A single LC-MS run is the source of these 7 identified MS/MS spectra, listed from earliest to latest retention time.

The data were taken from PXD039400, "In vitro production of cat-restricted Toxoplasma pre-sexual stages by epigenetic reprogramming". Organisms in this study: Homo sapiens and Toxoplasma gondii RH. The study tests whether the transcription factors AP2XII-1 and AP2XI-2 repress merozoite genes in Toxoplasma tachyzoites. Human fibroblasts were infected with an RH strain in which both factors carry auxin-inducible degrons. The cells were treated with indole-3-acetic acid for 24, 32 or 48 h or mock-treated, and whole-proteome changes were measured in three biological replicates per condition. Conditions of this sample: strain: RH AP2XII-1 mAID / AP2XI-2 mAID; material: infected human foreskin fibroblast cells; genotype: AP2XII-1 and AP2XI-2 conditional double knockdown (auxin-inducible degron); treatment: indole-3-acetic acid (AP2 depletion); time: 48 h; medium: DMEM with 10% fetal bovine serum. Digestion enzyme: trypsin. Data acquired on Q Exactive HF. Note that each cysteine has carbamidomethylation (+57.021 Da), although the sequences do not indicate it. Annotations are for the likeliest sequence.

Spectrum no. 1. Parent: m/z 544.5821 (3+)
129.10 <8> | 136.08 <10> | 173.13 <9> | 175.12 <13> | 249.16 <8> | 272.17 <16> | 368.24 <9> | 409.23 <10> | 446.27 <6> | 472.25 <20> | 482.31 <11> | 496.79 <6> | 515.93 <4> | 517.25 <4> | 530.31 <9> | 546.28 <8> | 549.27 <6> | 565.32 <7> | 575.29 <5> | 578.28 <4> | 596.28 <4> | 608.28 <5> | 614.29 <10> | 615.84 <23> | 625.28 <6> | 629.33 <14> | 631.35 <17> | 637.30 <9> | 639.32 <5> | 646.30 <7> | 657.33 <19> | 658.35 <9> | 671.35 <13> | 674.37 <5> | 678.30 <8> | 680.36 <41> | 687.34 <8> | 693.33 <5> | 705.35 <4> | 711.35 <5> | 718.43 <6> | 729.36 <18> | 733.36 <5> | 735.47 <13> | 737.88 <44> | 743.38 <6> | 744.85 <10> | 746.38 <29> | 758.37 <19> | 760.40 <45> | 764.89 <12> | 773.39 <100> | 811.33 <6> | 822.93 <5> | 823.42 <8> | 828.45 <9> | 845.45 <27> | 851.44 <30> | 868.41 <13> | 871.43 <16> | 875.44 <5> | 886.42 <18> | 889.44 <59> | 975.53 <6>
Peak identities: 175.12 -> y1 +R | 272.17 -> y2 +P | 409.23 -> y3 +H | 693.33 -> y5 +M[Oxidation]H | 678.30 -> y10^2+ | 629.33 -> y5-CH4SO | 758.37 -> y6-CH4SO | 646.30 -> y10-CH4SO^2+ | 249.16 -> a2 | 136.08 -> immonium Y
Possible sequences:
  LYEEFQEM[Oxidation]HHPR | fairly confident
Matched intensity: 12%

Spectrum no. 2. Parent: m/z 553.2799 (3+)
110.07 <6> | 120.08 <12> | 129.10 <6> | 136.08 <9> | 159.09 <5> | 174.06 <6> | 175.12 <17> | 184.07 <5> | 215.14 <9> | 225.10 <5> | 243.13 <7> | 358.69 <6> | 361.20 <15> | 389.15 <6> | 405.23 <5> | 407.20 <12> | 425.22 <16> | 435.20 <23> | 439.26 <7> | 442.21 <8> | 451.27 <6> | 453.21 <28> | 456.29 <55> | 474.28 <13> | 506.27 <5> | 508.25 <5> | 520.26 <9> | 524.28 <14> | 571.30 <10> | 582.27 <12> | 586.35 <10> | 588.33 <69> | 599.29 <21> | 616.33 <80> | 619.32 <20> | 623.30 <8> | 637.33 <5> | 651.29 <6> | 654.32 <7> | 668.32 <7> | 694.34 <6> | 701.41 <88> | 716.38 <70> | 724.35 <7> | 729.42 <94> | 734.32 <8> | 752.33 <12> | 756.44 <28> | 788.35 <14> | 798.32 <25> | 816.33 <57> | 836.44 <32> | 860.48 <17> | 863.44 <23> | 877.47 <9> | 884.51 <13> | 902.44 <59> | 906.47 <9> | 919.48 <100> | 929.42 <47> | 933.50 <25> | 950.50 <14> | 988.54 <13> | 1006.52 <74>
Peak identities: 175.12 -> y1 +R | 456.29 -> y4 +PIA | 616.33 -> y5 +C | 729.42 -> y6 +L | 435.20 -> b3 +YRD | 582.27 -> b4 +F | 816.33 -> b6 +M[Oxidation]S | 929.42 -> b7 +L | 439.26 -> y4-NH3 | 599.29 -> y5-NH3 | 798.32 -> b6-H2O | 788.35 -> a6 | 442.21 -> internal CPIA | 120.08 -> immonium F | 136.08 -> immonium Y
Possible sequences:
  YRDFM[Oxidation]SLLCPIAR | confident
Matched intensity: 34%

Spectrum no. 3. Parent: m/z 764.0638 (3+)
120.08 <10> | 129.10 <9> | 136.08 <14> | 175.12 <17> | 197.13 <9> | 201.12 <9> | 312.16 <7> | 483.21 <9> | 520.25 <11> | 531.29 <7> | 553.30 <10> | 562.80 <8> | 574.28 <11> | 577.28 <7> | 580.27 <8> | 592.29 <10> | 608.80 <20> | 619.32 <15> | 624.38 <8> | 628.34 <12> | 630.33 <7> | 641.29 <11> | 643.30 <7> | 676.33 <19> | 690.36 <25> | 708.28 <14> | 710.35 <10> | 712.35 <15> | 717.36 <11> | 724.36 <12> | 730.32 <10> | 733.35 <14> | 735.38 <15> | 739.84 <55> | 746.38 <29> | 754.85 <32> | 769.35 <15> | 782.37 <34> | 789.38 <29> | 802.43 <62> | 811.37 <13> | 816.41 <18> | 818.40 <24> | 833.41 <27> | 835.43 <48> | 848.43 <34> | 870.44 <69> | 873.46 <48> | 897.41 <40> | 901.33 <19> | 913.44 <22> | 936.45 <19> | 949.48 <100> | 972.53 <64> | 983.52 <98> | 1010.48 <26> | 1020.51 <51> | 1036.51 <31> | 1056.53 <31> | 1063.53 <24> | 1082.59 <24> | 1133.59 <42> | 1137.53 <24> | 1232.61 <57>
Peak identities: 175.12 -> y1 +R | 520.25 -> y4 +VMD | 619.32 -> y5 +V | 690.36 -> y6 +A | 848.43 -> y8 +SA | 949.48 -> y9 +T | 1020.51 -> y10 +A | 870.44 -> b8 | 983.52 -> b9 +L | 1082.59 -> b10 +V
Possible sequences:
  EALREDGVLVSTATSAAVVMDR | fairly confident
Matched intensity: 28%

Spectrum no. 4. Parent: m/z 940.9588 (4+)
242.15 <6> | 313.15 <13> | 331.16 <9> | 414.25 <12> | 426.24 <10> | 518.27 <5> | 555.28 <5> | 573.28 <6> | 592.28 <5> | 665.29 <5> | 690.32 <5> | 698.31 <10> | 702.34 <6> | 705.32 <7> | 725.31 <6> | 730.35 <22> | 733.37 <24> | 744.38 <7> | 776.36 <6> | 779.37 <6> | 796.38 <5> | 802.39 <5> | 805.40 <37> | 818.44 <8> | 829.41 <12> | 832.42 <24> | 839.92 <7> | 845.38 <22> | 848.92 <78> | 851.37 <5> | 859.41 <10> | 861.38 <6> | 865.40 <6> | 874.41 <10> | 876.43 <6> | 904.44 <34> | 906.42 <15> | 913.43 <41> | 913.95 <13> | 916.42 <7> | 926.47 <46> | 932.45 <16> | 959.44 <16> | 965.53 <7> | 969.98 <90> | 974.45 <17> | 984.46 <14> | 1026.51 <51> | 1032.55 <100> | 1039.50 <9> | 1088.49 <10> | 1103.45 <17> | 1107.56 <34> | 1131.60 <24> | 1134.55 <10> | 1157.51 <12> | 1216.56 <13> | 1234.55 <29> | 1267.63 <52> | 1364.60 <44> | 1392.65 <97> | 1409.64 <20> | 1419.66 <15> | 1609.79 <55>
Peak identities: 518.27 -> y4 | 733.37 -> y6 +SQ | 832.42 -> y7 +V | 1032.55 -> y9 +SL | 1131.60 -> y10 +V | 1609.79 -> y14 | 805.40 -> y14^2+ | 848.92 -> y15^2+ +S | 913.43 -> y16^2+ +E | 969.98 -> y17^2+ +L | 1026.51 -> y18^2+ +L | 1392.65 -> y26^2+ | 331.16 -> b4 | 702.34 -> b7 +IEE | 839.92 -> y15-H2O^2+ | 904.44 -> y16-H2O^2+ | 1134.55 -> y20-H2O^2+ | 313.15 -> b4-H2O | 426.24 -> b5-H2O | 555.28 -> b6-H2O | 665.29 -> internal PEDHVS
Possible sequences:
  SAATIEEFKPGDGDGAYLLESPEDHVSLVSQYAHK | fairly confident
Matched intensity: 55%

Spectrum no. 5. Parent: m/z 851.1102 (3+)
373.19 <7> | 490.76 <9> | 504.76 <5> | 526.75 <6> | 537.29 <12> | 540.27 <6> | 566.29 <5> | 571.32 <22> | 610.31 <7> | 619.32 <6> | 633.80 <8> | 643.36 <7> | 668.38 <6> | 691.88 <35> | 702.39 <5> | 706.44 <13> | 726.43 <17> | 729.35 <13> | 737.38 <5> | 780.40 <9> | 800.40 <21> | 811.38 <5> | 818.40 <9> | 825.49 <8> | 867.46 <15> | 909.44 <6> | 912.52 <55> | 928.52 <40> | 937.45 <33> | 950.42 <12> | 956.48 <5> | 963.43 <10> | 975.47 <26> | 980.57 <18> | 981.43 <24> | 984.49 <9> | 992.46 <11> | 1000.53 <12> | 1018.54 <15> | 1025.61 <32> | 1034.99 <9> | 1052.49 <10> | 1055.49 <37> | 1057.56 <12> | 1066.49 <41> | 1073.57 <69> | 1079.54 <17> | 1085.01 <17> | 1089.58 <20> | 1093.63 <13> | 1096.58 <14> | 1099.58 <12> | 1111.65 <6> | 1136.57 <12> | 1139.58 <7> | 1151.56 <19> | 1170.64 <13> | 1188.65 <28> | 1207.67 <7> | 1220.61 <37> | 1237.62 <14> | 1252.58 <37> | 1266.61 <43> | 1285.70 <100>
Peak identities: 726.43 -> y6 | 825.49 -> y7 +V | 912.52 -> y8 +S | 1025.61 -> y9 +L | 1188.65 -> y10 +Y | 1285.70 -> y11 +P | 643.36 -> y11^2+ | 737.38 -> b6 | 1151.56 -> b10 | 1266.61 -> b11 +D | 633.80 -> b11^2+ | 1170.64 -> y10-H2O | 691.88 -> y12-H2O^2+
Possible sequences:
  TLHEKQDEVADPYLSVGYFVLK | fairly confident
Matched intensity: 32%

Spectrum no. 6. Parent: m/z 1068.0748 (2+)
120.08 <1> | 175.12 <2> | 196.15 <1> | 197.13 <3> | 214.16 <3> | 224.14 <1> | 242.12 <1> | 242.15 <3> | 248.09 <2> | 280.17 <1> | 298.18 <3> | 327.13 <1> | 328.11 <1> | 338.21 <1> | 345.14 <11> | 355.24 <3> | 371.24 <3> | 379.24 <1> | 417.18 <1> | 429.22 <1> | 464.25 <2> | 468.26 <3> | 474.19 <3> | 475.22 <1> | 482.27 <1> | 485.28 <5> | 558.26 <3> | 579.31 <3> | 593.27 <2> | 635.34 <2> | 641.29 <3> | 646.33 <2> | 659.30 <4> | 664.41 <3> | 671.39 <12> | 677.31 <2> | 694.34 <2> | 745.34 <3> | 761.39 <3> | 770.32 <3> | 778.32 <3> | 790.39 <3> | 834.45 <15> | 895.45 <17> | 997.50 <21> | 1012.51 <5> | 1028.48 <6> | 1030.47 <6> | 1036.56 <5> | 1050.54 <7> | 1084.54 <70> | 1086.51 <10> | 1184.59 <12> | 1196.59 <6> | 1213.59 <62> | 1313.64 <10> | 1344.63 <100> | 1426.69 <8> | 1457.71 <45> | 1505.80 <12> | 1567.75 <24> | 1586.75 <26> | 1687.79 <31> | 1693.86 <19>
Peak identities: 248.09 -> y2 +DN | 345.14 -> y3 +P | 474.19 -> y4 +E | 1184.59 -> y11 | 1313.64 -> y12 +E | 1693.86 -> y16 | 242.15 -> b2 +QL | 355.24 -> b3 +L | 327.13 -> y3-H2O | 328.11 -> y3-NH3 | 761.39 -> y14-H2O^2+ | 224.14 -> b2-H2O | 338.21 -> b3-NH3 | 579.31 -> b6-NH3 | 214.16 -> a2
Possible sequences:
  QLLSGPLLEVGRLEGVEPDN | fairly confident
Matched intensity: 12%
Probable second peptide in the scan: LTTMTELMESYYSVNPVR/2 at m/z 1067.51, with 175.12 -> y1 | 371.24 -> y3 | 485.28 -> y4 | 671.39 -> y6 | 834.45 -> y7 | 997.50 -> y8 | 1084.54 -> y9 | 1213.59 -> y10 | 1344.63 -> y11 | 1457.71 -> y12 | 1586.75 -> y13

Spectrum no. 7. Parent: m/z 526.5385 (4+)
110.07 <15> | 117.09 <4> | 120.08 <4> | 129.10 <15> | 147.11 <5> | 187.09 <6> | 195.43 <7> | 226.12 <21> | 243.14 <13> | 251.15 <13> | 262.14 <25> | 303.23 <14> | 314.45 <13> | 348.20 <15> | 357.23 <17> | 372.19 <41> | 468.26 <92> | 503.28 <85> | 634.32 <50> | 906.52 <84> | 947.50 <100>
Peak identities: 147.11 -> y1 +K | 262.14 -> y2 +D | 503.28 -> y4 +LQ | 634.32 -> y5 +M | 947.50 -> y8 +LEA | 243.14 -> b2 +KN | 468.26 -> b4 +PQ | 906.52 -> b8 | 129.10 -> y1-H2O | 372.19 -> y3-H2O | 226.12 -> b2-NH3 | 251.15 -> internal LH | 348.20 -> internal PLH | 110.07 -> immonium H
Possible sequences:
  KNPQLDPLHLLEAMLQDK | fairly confident
Matched intensity: 90%